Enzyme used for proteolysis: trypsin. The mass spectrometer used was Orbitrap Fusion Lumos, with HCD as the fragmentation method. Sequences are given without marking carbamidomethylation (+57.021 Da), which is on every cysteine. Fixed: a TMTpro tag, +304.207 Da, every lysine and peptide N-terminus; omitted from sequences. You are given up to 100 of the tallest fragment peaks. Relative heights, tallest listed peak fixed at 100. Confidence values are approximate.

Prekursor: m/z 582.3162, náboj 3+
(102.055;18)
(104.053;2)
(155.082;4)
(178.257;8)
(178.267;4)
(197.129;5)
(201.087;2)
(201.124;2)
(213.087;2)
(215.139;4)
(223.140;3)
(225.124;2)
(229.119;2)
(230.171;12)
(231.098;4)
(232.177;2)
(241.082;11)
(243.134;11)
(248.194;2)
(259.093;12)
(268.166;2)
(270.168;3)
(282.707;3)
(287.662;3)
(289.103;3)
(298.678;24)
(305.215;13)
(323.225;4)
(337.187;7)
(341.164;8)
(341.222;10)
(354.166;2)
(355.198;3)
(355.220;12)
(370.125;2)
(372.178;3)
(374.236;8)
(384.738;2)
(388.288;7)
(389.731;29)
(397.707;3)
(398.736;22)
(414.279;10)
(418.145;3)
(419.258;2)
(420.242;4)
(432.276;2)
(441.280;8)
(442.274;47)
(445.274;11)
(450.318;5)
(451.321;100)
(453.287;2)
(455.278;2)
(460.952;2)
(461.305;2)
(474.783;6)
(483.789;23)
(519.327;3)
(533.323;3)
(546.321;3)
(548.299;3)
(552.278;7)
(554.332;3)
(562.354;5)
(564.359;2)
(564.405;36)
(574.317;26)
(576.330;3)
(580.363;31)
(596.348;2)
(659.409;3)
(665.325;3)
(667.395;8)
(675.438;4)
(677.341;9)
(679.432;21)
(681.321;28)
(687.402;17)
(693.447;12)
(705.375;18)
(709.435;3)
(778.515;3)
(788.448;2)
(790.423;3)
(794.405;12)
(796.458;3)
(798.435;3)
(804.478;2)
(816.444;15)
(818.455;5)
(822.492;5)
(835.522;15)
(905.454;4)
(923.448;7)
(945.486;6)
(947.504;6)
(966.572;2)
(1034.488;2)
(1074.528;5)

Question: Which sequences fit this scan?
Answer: CSELEEELK (0.99)

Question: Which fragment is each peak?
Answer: {"E immonium": 102.055, "y2++": 282.707, "intact tag": 305.215, "int(ELE-H2O)": 354.166, "int(ELE)": 372.178, "y1": 451.321, "b2": 552.278, "y2": 564.405, "y3-H2O": 675.438, "b3": 681.321, "y3": 693.447, "b4": 794.405, "y4-H2O": 804.478, "y4": 822.492, "b5": 923.448, "b6-H2O": 1034.488}
Probably mixed in: HPGLSIGVVEK (3+), giving y2 580.363, b3 596.348, y3 679.432, b4 709.435, y5 835.522, b7 966.572